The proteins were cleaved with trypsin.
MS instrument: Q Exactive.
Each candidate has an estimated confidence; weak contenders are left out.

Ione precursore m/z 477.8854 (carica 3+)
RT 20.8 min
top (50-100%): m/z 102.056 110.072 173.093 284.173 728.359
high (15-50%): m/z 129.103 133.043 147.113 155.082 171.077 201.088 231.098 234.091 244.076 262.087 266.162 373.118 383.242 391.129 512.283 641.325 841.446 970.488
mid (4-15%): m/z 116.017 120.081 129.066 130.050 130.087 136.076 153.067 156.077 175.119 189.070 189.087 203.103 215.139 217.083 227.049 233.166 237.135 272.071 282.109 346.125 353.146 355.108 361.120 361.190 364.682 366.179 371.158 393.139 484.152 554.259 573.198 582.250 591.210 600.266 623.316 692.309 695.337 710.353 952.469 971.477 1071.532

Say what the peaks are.
y(1)+ +K = 147.113 | y(2)+ +H = 284.173 | y(3)+ +V = 383.242 | y(4)+ +E = 512.283 | y(5)+ +E = 641.325 | y(6)+ +S = 728.359 | y(6)++ = 364.682 | y(7)+ +I = 841.446 | y(8)+ +E = 970.488 | y(9)+ +T = 1071.532 | b(2)+ +AE = 201.088 | b(3)+ +C(cam) = 361.120 | b(5)+ +TE = 591.210 | y(1)-H2O+ = 129.103 | y(1)-NH3+ = 130.087 | y(2)-H2O+ = 266.162 | y(5)-H2O+ = 623.316 | y(6)-H2O+ = 710.353 | y(8)-H2O+ = 952.469 | b(5)-H2O+ = 573.198 | a(2)+ = 173.093 | SE-CO internal = 189.087 | TE-CO internal = 203.103 | SE internal = 217.083 | TE internal = 231.098 | C(cam)T-CO internal = 234.091 | VH internal = 237.135 | C(cam)T-H2O internal = 244.076 | C(cam)T internal = 262.087 | SEE internal = 346.125 | EVH internal = 366.179 | EC(cam)T-H2O internal = 373.118 | EC(cam)T internal = 391.129 | E immonium = 102.056 | H immonium = 110.072 | C(cam) immonium = 133.043

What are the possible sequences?
AEC(cam)TEISEEVHK (99%)

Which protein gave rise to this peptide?
Survival protein SurE-like phosphatase/nucleotidase domain-containing protein (MDCFG202_LOCUS31868, A0A8H3Q612, Gibberella zeae), residues 579 to 590; number of other genes with the same peptide: 1.

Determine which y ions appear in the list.
y1, y2, y3, y4, y5, y6, y7, y8 and y9.